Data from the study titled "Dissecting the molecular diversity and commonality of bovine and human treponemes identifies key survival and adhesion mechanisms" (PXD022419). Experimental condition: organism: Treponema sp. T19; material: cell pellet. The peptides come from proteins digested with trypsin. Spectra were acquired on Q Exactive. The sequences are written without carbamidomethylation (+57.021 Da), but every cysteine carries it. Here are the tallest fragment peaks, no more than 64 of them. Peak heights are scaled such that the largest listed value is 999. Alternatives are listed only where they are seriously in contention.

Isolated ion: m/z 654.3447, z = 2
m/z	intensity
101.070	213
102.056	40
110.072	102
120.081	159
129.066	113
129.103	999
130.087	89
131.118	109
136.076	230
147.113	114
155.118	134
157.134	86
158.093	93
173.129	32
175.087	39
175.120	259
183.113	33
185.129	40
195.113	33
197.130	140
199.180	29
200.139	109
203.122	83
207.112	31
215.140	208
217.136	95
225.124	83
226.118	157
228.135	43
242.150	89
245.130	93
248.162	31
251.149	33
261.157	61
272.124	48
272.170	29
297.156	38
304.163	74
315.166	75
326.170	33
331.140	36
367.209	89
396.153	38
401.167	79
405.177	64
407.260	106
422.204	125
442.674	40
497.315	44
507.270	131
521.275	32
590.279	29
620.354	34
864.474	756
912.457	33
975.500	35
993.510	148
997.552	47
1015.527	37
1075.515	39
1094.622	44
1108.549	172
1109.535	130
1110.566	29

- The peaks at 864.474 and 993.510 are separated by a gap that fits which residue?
  The gap equals 129.036 and corresponds to glutamate (E), which has a residue mass of 129.043.

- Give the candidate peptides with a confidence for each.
  AKDEPFIGQFR
How sure: 99%

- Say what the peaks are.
  101.07 Q immonium, 102.06 E immonium, 120.08 F immonium, 158.09 y1-NH3, 175.12 y1, 183.11 b2-NH3, 200.14 b2, 297.16 b3-H2O, 315.17 b3, 507.27 y4, 620.35 y5, 864.47 y7, 975.50 y8-H2O, 993.51 y8, 1108.55 y9

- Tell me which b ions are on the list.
  b2 and b3.

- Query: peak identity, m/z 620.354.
  What appears at m/z 620.354 is y5, namely the last 5 residues (IGQFR), charge 1+.

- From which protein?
  FMN-binding domain-containing protein (HMPREF9195_00465, A0AA87NTE0, Treponema medium), residues 128 to 138.

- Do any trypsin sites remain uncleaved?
  Uncut after K2; total 1.